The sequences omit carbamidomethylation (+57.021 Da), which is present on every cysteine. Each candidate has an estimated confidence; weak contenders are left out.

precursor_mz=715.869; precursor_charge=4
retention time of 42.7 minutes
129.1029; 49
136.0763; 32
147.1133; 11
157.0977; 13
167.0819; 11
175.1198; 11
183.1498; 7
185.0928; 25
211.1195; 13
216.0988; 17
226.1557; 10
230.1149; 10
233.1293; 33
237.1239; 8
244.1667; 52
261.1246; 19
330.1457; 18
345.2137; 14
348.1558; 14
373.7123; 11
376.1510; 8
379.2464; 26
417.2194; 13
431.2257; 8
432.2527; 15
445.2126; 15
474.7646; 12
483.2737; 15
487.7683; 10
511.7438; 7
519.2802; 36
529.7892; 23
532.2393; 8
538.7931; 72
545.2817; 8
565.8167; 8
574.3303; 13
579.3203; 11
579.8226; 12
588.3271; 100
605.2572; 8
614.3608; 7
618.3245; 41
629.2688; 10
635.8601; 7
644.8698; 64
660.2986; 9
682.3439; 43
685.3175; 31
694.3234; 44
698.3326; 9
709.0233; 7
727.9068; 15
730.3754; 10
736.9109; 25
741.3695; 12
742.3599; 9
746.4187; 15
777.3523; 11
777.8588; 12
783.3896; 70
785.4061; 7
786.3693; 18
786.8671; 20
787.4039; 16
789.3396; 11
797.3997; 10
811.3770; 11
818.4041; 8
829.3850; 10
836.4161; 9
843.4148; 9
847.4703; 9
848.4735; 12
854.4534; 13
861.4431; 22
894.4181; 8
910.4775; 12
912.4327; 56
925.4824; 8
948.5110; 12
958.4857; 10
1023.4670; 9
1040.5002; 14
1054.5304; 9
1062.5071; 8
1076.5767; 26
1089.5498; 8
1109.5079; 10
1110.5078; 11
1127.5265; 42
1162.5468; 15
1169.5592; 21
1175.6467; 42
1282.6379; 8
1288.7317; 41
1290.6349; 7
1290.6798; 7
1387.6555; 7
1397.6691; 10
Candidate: KLHPIEETQVIPSPYSQETYSSTPK picked at isotope +1, probability 90%
PTMs: none
Theoretical neutral mass: 2858.4338 Da
Share of listed intensity explained: 72%
Measured neutral mass: 2859.447 Da (M+1 peak)
Order not shown by the fragments: K1-H3, P4-E7, P12-S13, P14-Y15
Marked peaks:
129.10 → y1-H2O
136.08 → imm Y
147.11 → y1
157.10 → int. PS-CO
167.08 → int. PS-H2O
185.09 → int. PS
216.10 → int. SQ
226.16 → y2-H2O
230.11 → int. TQ
233.13 → int. PY-CO
244.17 → y2
261.12 → int. PY
330.15 → int. SPY-H2O
345.21 → y3
348.16 → int. SPY
379.25 → b3
445.21 → int. PSPY
474.76 → b8++
511.74 → y9-H2O++
519.28 → y5
529.79 → b9-H2O++
532.24 → int. PSPYS
538.79 → b9++
579.32 → b10-H2O++
579.82 → b10-H2O++ isotope
588.33 → b10++
605.26 → int. PYSQE
635.86 → b11-H2O++
644.87 → b11++
660.30 → int. PSPYSQ
682.34 → y6
685.32 → y12-H2O++
694.32 → y12++
727.91 → b13-H2O++
736.91 → b13++
777.86 → y14-NH3++
783.39 → y7
786.37 → y14++
786.87 → y14++ isotope
847.47 → b7
848.47 → b7 isotope
894.42 → y8-H2O
912.43 → y8
948.51 → b8
1023.47 → y9-NH3
1040.50 → y9
1062.51 → y19-H2O++
1076.58 → b9
1109.51 → y10-H2O
1110.51 → y10-NH3
1127.53 → y10
1175.65 → b10
1288.73 → b11
1387.66 → y12

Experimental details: Derived from Homo sapiens. Proteolysis: trypsin. Fragmentation was carried out by HCD.